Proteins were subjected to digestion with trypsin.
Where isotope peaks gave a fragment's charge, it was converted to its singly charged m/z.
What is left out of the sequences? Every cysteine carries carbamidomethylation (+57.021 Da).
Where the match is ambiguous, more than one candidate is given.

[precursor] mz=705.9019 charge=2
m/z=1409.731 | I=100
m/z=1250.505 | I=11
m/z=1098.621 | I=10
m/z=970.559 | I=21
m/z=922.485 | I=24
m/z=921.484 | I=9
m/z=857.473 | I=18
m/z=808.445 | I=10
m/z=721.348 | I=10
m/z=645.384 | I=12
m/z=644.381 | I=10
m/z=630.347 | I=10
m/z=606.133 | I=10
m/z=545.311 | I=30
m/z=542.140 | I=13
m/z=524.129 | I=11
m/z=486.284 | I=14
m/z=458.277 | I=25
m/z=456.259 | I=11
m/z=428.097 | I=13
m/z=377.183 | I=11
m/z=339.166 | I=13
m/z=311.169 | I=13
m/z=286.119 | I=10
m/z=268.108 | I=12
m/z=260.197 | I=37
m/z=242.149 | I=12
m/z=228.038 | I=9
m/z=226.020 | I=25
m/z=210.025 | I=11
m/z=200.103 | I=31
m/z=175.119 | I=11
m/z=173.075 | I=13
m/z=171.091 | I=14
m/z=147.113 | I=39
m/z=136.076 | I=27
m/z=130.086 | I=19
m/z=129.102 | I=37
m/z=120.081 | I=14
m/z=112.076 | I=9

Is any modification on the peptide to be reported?
No modification to report.

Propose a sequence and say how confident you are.
1) AQIQLVQSGPELK | 0.99

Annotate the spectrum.
y1-H2O 129.102 | y1-NH3 130.086 | y1 147.113 | b2 200.103 | y2 260.197 | y6 630.347 | y8 857.473 | y9 970.559 | y10 1098.621